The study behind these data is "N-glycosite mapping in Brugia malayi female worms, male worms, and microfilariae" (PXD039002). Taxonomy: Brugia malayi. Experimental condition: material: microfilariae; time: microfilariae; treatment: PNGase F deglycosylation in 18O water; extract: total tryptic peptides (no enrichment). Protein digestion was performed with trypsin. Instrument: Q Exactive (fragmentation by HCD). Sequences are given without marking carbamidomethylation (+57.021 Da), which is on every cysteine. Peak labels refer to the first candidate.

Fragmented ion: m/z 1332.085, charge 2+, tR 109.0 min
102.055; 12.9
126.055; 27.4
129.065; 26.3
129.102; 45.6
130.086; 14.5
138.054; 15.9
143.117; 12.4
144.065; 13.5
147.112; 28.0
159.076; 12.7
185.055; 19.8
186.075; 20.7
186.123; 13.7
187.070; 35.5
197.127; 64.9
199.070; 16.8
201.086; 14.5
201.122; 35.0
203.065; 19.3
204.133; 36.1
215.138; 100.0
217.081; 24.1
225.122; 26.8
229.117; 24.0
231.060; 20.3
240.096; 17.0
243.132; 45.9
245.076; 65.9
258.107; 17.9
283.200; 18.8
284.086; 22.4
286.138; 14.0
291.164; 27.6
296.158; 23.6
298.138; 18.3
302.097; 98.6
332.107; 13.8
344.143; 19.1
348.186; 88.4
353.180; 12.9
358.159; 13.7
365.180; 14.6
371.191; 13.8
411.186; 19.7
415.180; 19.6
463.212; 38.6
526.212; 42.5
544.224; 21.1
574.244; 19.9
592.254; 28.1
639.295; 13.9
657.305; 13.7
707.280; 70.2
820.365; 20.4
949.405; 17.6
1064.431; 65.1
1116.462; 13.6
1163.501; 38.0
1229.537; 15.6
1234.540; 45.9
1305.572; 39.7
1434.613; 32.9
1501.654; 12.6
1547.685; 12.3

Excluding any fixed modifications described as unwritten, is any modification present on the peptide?
No modifications to list.

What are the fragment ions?
y1+ +K 147.112
y2+ +G 204.133
y3+ +S 291.164
y4+ +G 348.186
y5+ +D 463.212
y6+ +E 592.254
y7+ +D 707.280
y8+ +I 820.365
y9+ +E 949.405
y10+ +D 1064.431
y11+ +V 1163.501
y12+ +A 1234.540
y13+ +A 1305.572
y14+ +E 1434.613
y15+ +L 1547.685
b2+ +EI 243.132
b5+ +ADD 544.224
b6+ +L 657.305
b10+ 1116.462
b11+ +L 1229.537
y1-H2O+ 129.102
y1-NH3+ 130.086
y2-H2O+ 186.123
y6-H2O+ 574.244
b2-H2O+ 225.122
b3-H2O+ 296.158
b4-H2O+ 411.186
b5-H2O+ 526.212
b6-H2O+ 639.295
a1+ 102.055
a2+ 215.138
AD-CO internal 159.076
SD-H2O internal 185.055
AD internal 187.070
EA internal 201.086
LS internal 201.122
SD internal 203.065
DE-CO internal 217.081
DL internal 229.117
DD internal 231.060
EQ-H2O internal 240.096
DE internal 245.076
EQ internal 258.107
AVD internal 286.138
ADD internal 302.097
SDE internal 332.107
DDL internal 344.143
EQL-H2O internal 353.180
DEI internal 358.159
EQL internal 371.191
IADD internal 415.180

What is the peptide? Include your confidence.
EIADDLSDEQLEAAVDEIDEDGSGK
Confidence: high
Competing matches: none in contention

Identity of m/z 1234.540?
Ion: y12+. m/z: 1234.540. Corresponds to the last 12 residues (AVDEIDEDGSGK), charge 1+.

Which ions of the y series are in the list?
y1, y2, y3, y4, y5, y6, y7, y8, y9, y10, y11, y12, y13, y14 and y15.

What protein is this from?
BMA-PAT-10, isoform c (Bma-pat-10, A0A1I9G673), residues 140 to 164.

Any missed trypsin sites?
Count: 0.